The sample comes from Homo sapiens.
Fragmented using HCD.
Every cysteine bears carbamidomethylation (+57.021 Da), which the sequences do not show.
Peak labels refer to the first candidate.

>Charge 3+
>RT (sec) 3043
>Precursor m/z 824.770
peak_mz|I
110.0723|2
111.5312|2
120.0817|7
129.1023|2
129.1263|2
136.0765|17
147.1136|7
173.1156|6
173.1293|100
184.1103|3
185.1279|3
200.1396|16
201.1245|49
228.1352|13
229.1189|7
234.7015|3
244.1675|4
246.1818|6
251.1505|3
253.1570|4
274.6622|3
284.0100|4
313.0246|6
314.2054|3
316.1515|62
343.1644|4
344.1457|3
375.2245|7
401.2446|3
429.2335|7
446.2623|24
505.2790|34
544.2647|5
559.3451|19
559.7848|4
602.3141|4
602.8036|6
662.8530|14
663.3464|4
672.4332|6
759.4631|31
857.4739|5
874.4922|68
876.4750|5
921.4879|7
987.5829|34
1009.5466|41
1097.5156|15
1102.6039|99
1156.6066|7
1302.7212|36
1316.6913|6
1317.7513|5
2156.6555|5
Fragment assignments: y1+ = 147.1136; y2+ = 246.1818; y3+ = 375.2245; y4+ = 446.2623; y5+ = 559.3451; y6+ = 672.4332; y7+ = 759.4631; y8+ = 874.4922; y9+ = 987.5829; y10+ = 1102.6039; y15++ = 857.4739; y1-H2O+ = 129.1023; y4-NH3+ = 429.2335; internal LDS = 316.1515; internal NLD = 343.1644; internal DLD = 344.1457
Best match: NVVLSMDNNRNLDLDSIIAEVK (prob. 0.99)
Modified residues: none | Molecular formula: C104H178N30O37S | Calculated monoisotopic mass: 2471.2690 Da | Protein match: Keratin, type II cytoskeletal 79 (KRT79, Q5XKE5) | Residues: 298-319 | Observed mass: 2471.288 Da